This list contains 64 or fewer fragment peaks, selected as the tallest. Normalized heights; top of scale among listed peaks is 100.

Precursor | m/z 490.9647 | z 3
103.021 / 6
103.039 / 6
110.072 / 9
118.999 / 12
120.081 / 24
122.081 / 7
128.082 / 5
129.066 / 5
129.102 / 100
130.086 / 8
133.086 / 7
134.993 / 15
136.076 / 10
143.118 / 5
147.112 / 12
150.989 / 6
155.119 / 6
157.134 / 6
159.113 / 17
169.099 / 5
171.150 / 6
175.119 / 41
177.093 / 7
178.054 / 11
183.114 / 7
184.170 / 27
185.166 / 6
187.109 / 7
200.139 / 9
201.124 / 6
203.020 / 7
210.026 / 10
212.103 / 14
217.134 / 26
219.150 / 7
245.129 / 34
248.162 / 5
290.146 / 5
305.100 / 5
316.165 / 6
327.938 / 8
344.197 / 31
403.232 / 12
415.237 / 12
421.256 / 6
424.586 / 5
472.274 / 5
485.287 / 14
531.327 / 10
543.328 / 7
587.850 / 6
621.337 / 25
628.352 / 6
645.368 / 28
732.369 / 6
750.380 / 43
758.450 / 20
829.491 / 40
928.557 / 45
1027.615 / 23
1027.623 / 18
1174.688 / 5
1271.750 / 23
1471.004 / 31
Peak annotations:
mz,ion
120.081,imm F
175.119,y1
183.114,b2-NH3
200.139,b2
290.146,y2
316.165,APF internal
344.197,PFV internal
403.232,y3
415.237,APFV internal
424.586,y11+++
485.287,p-NH3+++
531.327,y4
543.328,b5
587.850,y10++
628.352,y5-NH3
645.368,y5
758.450,y6
829.491,y7
928.557,y8
1027.623,y9
1174.688,y10
1271.750,y11
Rank 1: KAPFVVALNKIDR (99%)
Matched intensity: 39%; Bonds covered: 11 of 12; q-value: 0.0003; Source protein: Eukaryotic translation initiation factor 5B (FUN12, P39730); Position in protein: 522-534; Taxon: Saccharomyces cerevisiae; Order taken from the database: K1-A2

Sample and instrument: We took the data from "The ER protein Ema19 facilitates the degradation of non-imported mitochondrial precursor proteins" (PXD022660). Species listed for the study: Chlamydomonas reinhardtii and Saccharomyces cerevisiae. Recorded for this sample: material: cell lysate; medium: full medium with 2% glucose; extract: GFP-Trap co-immunoprecipitation, on-bead tryptic digest. Protease: trypsin. MS/MS acquired on Q Exactive HF. Where isotope peaks gave a fragment's charge, it was converted to its singly charged m/z.